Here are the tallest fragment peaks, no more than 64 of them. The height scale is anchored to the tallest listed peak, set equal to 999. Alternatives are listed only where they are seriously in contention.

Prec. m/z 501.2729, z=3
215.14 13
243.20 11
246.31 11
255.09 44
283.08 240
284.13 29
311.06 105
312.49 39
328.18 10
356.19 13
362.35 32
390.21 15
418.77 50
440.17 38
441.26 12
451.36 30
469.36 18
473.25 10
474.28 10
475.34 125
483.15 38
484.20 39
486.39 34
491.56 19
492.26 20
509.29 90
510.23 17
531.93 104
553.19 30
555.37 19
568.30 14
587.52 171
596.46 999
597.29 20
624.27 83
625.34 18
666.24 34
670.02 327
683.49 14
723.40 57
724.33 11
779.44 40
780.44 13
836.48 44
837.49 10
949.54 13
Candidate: YFEIILVDPQHK [confident, 99%]
Modifications: none
Chemical formula: C72H108N16O19
Share of listed intensity explained: 87%
Cleavages seen: 8 of 11
Measured neutral mass: 1500.797 Da
Identified fragments: y4++ at 255.09, a2+ at 283.08, b2+ at 311.06, y6++ at 362.35, y7++ at 418.77, b3+ at 440.17, b3+ isotope at 441.26, y8++ at 475.34, y4-NH3+ at 492.26, y4+ at 509.29, y4+ isotope at 510.23, y9++ at 531.93, b4+ at 553.19, y10-H2O++ at 587.52, y10++ at 596.46, y5+ at 624.27, y5+ isotope at 625.34, b5+ at 666.24, y11++ at 670.02, y6+ at 723.40, y6+ isotope at 724.33, b6+ at 779.44, b6+ isotope at 780.44, y7+ at 836.48, y7+ isotope at 837.49, y8+ at 949.54

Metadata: Digestion protease: trypsin. The peptide ions were fragmented by CID; the mass spectrometer was LTQ Orbitrap Elite. Low-resolution MS/MS; allow 0.5 m/z on fragment masses.